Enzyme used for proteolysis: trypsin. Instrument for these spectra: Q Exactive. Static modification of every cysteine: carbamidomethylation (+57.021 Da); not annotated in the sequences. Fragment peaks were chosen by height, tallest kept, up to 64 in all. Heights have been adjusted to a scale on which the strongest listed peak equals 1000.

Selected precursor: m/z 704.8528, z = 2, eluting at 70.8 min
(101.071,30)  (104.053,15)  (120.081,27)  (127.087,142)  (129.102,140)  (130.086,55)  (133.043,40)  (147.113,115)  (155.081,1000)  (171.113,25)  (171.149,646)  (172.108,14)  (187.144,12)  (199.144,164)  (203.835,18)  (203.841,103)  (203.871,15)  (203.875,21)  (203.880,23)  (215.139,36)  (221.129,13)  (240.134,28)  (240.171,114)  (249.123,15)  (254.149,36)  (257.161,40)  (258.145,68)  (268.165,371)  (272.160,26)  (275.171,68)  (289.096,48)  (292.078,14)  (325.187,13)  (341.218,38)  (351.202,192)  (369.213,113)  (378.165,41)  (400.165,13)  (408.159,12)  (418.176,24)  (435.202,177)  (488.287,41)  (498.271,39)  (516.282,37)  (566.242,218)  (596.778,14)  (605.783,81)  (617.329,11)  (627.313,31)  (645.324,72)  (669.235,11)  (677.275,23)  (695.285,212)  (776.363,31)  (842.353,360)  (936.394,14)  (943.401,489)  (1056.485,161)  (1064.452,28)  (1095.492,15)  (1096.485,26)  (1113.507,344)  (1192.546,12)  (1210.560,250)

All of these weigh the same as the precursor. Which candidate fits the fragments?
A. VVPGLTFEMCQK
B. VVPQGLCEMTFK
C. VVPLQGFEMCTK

The answer is A. The b and y ions that match come to 12 for A, 5 for B and 5 for C.

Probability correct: 99%
Assigned peaks:
- 101.071: imm Q
- 104.053: imm M
- 120.081: imm F
- 127.087: internal PG-CO
- 129.102: y1-H2O
- 130.086: y1-NH3
- 133.043: imm C(cam)
- 147.113: y1
- 155.081: internal PG
- 171.113: internal GL
- 171.149: a2
- 187.144: internal LT-CO
- 199.144: b2
- 215.139: internal LT
- 221.129: internal TF-CO
- 249.123: internal TF
- 254.149: internal VPG
- 257.161: y2-H2O
- 258.145: y2-NH3
- 268.165: internal PGL
- 272.160: internal GLT
- 275.171: y2
- 289.096: internal CQ
- 292.078: internal MC
- 369.213: internal PGLT
- 378.165: internal TFE
- 408.159: internal FEM
- 418.176: y3-NH3
- 435.202: y3
- 516.282: internal PGLTF
- 566.242: y4
- 596.778: y10-H2O^2
- 605.783: y10^2
- 645.324: internal PGLTFE
- 677.275: y5-H2O
- 695.285: y5
- 842.353: y6
- 943.401: y7
- 1056.485: y8
- 1095.492: y9-H2O
- 1096.485: y9-NH3
- 1113.507: y9
- 1192.546: y10-H2O
- 1210.560: y10